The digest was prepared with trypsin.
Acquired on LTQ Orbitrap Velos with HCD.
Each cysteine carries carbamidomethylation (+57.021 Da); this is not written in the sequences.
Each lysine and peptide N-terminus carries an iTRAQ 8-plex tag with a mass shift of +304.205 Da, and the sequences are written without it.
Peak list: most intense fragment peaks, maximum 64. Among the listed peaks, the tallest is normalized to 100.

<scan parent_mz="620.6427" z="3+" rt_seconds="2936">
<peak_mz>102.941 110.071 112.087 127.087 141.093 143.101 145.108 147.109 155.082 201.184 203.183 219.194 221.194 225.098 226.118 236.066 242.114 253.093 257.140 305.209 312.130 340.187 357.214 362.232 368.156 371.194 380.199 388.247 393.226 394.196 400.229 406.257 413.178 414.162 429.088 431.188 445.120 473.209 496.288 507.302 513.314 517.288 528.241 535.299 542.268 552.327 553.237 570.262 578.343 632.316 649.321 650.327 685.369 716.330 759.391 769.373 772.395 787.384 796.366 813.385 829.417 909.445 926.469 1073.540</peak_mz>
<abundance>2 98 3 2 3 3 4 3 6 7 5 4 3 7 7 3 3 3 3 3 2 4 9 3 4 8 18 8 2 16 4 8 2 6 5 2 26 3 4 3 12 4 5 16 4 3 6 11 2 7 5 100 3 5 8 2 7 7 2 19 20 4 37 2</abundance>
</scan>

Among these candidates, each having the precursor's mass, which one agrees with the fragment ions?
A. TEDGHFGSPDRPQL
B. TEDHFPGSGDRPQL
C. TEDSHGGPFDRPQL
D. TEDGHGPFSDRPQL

B
Matched b and y ion counts: 5 for A, 12 for B, 5 for C and 5 for D.

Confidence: 99%
Fragment ions: [(650.327, "b3"), (110.071, "immonium H"), (926.469, "y9"), (829.417, "y8"), (535.299, "b2"), (394.196, "b4 2+"), (513.314, "y4"), (570.262, "PGSGDR internal"), (357.214, "y3"), (759.391, "a4"), (406.257, "b1"), (772.395, "y7"), (225.098, "DH-CO internal"), (787.384, "b4"), (226.118, "PQ internal"), (632.316, "b3-H2O"), (414.162, "PGSGD internal"), (155.082, "PG internal"), (517.288, "b2-H2O"), (340.187, "y3-NH3"), (909.445, "y9-NH3"), (496.288, "y4-NH3"), (253.093, "DH internal"), (507.302, "a2"), (242.114, "PGS internal"), (685.369, "y6"), (112.087, "immonium R-NH3"), (305.209, "whole tag"), (769.373, "b4-H2O"), (127.087, "PG-CO internal"), (1073.540, "y10")]